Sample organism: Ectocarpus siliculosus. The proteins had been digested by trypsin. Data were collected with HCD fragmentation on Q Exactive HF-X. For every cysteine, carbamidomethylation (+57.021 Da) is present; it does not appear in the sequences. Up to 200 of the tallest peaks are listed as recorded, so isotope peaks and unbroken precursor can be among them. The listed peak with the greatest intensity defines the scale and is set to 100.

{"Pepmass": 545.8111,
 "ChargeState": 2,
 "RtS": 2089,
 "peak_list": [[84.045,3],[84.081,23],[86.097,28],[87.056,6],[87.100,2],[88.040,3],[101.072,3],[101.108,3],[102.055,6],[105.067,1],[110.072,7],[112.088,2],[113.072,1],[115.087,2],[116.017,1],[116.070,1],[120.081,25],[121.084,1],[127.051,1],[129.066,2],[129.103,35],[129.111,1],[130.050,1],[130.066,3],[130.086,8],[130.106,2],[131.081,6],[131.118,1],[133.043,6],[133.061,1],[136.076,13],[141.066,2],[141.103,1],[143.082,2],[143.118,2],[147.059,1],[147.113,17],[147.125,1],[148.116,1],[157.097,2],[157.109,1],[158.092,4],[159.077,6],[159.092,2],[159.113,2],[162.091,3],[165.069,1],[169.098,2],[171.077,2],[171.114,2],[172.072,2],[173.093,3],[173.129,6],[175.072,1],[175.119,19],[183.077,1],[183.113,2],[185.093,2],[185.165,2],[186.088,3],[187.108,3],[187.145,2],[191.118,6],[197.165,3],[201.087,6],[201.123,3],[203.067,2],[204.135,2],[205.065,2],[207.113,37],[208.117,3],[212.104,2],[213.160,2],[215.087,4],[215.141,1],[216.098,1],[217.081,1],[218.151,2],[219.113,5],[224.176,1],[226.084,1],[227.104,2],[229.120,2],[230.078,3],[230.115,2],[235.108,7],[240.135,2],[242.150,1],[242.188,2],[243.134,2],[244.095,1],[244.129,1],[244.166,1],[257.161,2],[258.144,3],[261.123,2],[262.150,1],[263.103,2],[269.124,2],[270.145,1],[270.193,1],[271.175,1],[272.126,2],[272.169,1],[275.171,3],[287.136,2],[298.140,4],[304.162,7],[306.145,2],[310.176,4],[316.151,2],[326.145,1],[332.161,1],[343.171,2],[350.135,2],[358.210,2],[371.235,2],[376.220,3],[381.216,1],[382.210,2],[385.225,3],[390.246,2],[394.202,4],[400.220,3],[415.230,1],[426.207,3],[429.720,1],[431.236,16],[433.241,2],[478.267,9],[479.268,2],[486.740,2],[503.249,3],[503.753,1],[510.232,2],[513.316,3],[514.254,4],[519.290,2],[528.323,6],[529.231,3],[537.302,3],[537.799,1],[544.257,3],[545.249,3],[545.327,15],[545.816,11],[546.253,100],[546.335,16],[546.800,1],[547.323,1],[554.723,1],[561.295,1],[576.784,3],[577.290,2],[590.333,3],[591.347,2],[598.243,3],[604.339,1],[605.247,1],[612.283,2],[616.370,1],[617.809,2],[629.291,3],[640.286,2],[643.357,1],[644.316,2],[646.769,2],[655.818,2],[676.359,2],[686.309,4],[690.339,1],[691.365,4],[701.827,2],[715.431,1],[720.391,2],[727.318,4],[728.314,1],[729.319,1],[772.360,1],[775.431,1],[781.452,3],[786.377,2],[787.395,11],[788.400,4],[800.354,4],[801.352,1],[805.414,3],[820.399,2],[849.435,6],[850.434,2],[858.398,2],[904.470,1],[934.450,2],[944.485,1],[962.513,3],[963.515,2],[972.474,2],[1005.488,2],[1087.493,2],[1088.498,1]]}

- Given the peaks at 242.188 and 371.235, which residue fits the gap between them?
  The gap comes to 129.047. The residue that fits is glutamate (E), residue mass 129.043.

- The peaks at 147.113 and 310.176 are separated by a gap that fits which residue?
  That is a gap of 163.063, so it matches tyrosine (Y) (residue mass 163.063).

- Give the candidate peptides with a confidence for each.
  KLEELPAYK
Conf.: 99%
Other candidates: none in contention

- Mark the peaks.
  147.113: y1 +K, 310.176: y2 +Y, 381.216: y3 +A, 478.267: y4 +P, 591.347: y5 +L, 720.391: y6 +E, 849.435: y7 +E, 962.513: y8 +L, 242.188: b2 +KL, 371.235: b3 +E, 781.452: b7, 129.103: y1-H2O, 130.086: y1-NH3, 224.176: b2-H2O, 101.108: a1, 537.302: precursor-NH3++, 84.045: immonium E-H2O, 84.081: immonium K-NH3, 86.097: immonium L/I, 102.055: immonium E, 136.076: immonium Y, 87.100: immonium L/I isotope, 148.116: y1 isotope, 479.268: y4 isotope, 537.799: precursor-NH3++ isotope, 850.434: y7 isotope, 963.515: y8 isotope
Likely also present: RLDEDGNASAFAENTAESRK (4+, m/z 546.01): 270.193: b2, 390.246: y3, 519.290: y4, 629.291: b5, 686.309: b6, 800.354: b7, 805.414: y7